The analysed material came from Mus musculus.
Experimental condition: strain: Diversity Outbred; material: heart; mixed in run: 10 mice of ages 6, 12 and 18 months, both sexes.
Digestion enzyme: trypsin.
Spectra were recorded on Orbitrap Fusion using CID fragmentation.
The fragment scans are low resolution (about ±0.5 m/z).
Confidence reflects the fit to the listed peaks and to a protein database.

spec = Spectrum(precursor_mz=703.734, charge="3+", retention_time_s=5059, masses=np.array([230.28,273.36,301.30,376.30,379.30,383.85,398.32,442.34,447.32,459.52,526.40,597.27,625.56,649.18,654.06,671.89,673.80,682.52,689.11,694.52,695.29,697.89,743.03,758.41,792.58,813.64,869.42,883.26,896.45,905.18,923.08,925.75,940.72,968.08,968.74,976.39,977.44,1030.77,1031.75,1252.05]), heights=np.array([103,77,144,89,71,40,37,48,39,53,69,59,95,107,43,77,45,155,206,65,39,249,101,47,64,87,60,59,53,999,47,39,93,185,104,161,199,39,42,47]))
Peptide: (tmt)-APQVSTPTLVEAARNLGR - 0.99
Modifications: a TMT 6/10/11-plex tag on the N-terminus
Elemental formula: C88[13C]4H158N27[15N]O28
Theoretical neutral mass: 2108.1905 Da
Intensity explained: 60%
Bonds covered: 9 of 17
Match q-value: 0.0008
From protein: Albumin (Alb, P07724)
Observed mass: 2108.180 Da
Peak assignments: y17 2+ 905.18, precursor-H2O 3+ 697.89, b17 2+ 968.08, b1 301.30, y12 2+ 649.18, y4 2+ 230.28, y14 2+ 743.03, b4 625.56, b6 813.64, a1 273.36, y7 2+ 379.30, b3 526.40, b5-H2O 694.52, y15 2+ 792.58, b15 2+ 883.26, y4 459.52, y4-NH3 442.34, b2 398.32